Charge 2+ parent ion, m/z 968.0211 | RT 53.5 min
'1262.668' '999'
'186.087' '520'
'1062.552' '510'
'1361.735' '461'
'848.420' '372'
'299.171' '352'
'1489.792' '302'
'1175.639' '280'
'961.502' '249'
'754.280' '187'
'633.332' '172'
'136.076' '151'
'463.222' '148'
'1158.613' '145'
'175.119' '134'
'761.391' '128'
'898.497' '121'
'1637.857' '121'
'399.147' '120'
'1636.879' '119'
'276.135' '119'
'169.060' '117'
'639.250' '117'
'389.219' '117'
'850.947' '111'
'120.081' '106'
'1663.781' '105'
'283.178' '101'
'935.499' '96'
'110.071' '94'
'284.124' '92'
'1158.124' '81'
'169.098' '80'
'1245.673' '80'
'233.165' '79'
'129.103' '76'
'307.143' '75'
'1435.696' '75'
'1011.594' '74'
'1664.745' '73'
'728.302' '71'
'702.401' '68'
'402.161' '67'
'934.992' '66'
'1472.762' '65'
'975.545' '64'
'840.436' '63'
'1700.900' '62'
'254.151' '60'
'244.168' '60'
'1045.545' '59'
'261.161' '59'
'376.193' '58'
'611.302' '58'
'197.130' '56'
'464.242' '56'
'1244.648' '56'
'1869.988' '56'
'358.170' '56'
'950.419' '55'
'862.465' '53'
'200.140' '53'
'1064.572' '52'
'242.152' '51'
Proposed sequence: GQLFQVSLTLSQGLSSGGR (high, 99%)
Mods: none
Molecular formula: C83H139N25O28
Monoisotopic mass: 1934.0221 Da
Error: +2.8 ppm
Intensity explained: 63%
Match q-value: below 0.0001
Species: Bos taurus
Measured neutral mass: 1934.028 Da
Order not fixed by the main ion series: G1-Q2, G13-L14, S16-G18
Explained peaks: {"120.081": "imm F", "169.060": "b2-NH3", "175.119": "y1", "186.087": "b2", "233.165": "internal LF-CO", "242.152": "internal QL", "261.161": "internal LF", "276.135": "internal FQ", "299.171": "b3", "376.193": "y4", "389.219": "internal QLF", "463.222": "y5", "633.332": "y7", "761.391": "y8", "848.420": "y9", "961.502": "y10", "1062.552": "y11", "1158.613": "y12-NH3", "1175.639": "y12", "1244.648": "y13-H2O", "1262.668": "y13", "1361.735": "y14", "1472.762": "y15-NH3", "1489.792": "y15"}

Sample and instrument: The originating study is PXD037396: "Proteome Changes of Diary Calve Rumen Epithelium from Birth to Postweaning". The biological source of the sample is Bos taurus. Digest: trypsin. Run on Q Exactive HF, fragmented with HCD.